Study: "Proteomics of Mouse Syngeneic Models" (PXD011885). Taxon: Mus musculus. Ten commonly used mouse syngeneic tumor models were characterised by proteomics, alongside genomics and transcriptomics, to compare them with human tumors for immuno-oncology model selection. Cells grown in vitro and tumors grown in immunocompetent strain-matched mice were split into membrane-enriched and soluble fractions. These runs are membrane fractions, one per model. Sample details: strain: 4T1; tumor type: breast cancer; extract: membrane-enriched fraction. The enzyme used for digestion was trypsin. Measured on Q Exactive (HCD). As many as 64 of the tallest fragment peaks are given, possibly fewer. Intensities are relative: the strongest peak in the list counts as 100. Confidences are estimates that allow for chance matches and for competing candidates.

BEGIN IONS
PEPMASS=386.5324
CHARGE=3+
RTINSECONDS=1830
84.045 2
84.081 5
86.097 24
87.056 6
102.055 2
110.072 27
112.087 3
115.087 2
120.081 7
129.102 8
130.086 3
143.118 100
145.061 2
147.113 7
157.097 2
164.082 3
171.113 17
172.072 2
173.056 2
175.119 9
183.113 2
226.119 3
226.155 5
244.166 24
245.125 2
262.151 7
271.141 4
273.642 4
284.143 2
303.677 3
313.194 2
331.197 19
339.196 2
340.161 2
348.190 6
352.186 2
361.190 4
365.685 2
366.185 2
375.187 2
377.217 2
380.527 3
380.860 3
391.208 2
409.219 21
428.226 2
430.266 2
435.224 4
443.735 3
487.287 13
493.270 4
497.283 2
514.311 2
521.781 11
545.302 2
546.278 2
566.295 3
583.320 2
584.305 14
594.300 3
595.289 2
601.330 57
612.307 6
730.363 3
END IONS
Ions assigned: imm Q-17 (84.05); imm L/I (86.10); imm R-17 (112.09); imm F (120.08); y1 (175.12); y2-17 (245.13); y2 (262.15); prec-18^3 (380.53); prec-17^3 (380.86); y3-18 (391.21); y3 (409.22)
Top hit: SSIWQFFSR, probability 0.85; or anything else, probability 0.15
Mods: none | Monoisotopic mass: 1156.5665 Da | Share of listed intensity explained: 17% | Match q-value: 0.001 | Source protein: C-Jun-amino-terminal kinase-interacting protein 4 (Spag9, Q58A65) | Position in protein: 550-558 | Protein's organism: Mus musculus | Observed mass: 1156.575 Da | Order not shown by the fragments: S1-F6
Looks chimeric with: GINGVSPK (2+, m/z 386.22): y1 (147.11); b2 (171.11); y2 (244.17); y3 (331.20); y4 (430.27); y5 (487.29); y6 (601.33)